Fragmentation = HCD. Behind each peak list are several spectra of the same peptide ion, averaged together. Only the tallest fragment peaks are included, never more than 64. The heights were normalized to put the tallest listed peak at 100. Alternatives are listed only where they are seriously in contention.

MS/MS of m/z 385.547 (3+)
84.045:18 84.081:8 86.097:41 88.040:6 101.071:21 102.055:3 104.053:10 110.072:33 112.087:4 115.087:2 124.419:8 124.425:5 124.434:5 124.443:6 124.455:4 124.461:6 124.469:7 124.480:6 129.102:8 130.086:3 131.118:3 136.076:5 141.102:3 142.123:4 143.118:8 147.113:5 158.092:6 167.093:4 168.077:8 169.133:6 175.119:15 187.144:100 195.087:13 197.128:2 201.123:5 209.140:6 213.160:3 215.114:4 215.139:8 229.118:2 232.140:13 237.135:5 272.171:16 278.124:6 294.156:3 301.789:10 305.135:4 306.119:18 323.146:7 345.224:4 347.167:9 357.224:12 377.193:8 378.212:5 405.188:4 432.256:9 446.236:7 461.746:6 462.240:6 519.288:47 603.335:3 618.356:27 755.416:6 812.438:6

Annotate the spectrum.
y1 = 175.12, y2 = 232.14, y3 = 345.22, y4 = 432.26, y5 = 519.29, y6 = 618.36, y7 = 755.42, y7++ = 378.21, y8 = 812.44, b2 = 215.14, y1-NH3 = 158.09, y2-NH3 = 215.11, y9-H2O++ = 461.75, b2-H2O = 197.13, a2 = 187.14, internal GH-CO = 167.09, internal GH = 195.09, internal SI = 201.12, internal HV-CO = 209.14, internal HV = 237.14, internal GHV = 294.16, internal QGH = 323.15, imm(Q-NH3) = 84.05, imm(L/I) = 86.10, imm(Q) = 101.07, imm(H) = 110.07, imm(R-NH3) = 112.09, y9-H2O++ isotope = 462.24

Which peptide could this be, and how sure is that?
#1 TLQGHVSSIGR [99%]

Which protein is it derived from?
Uncharacterized protein YdhJ (ydhJ, P76185), residues 218 to 228.

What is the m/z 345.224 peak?
mz=345.224; ion=y3; description=the last 3 residues (IGR), charge 1+

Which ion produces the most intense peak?
Ion: a2. m/z: 187.144. Corresponds to the first 2 residues (TL), charge 1+, minus CO.